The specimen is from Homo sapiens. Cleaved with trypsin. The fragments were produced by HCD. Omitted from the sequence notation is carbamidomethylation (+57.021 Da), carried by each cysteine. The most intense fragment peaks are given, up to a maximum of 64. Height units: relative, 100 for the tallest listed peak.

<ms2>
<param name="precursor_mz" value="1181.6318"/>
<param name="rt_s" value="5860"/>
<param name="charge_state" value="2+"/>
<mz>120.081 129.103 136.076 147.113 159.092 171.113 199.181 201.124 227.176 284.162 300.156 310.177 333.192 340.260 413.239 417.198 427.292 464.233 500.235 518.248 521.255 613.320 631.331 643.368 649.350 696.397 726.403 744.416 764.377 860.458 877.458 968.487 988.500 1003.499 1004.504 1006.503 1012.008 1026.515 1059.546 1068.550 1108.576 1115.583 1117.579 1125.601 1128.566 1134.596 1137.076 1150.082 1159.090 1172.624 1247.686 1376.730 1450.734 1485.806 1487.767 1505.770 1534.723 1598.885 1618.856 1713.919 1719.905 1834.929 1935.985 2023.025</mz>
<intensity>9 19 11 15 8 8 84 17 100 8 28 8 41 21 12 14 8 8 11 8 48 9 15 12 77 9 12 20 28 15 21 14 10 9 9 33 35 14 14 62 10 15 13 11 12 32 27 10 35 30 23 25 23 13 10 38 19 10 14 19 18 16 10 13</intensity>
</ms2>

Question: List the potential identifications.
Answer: LILSTDTLEELKEIDKGMWK
How sure: 0.99

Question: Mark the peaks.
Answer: 129.103: y1-H2O, 147.113: y1, 159.092: imm W, 199.181: a2, 201.124: int(LS), 227.176: b2, 333.192: y2, 340.260: b3, 417.198: int(LSTD), 427.292: b4, 464.233: y3, 521.255: y4, 643.368: b6, 649.350: y5, 726.403: b7-H2O, 744.416: b7, 764.377: y6, 860.458: y14++, 877.458: y7, 968.487: y16++, 988.500: y8-H2O, 1003.499: y17-NH3++, 1006.503: y8, 1012.008: y17++, 1059.546: y18-H2O++, 1068.550: y18++, 1108.576: b19++, 1115.583: b10, 1117.579: y9-NH3, 1134.596: y9, 1172.624: prec-H2O++, 1247.686: y10, 1376.730: y11, 1485.806: b13, 1487.767: y12-H2O, 1505.770: y12, 1598.885: b14, 1618.856: y13, 1713.919: b15, 1719.905: y14, 1834.929: y15, 1935.985: y16, 2023.025: y17

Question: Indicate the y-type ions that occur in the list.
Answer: y1, y2, y3, y4, y5, y6, y7, y8, y9, y10, y11, y12, y13, y14, y15, y16, y17 and y18.

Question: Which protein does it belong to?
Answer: Ubiquinol-cytochrome c reductase complex assembly factor 2 (UQCC2, Q9BRT2), residues 90 to 109.

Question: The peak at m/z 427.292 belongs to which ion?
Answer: The peak at m/z 427.292 comes from b4, that is, the first 4 residues (LILS), charge 1+.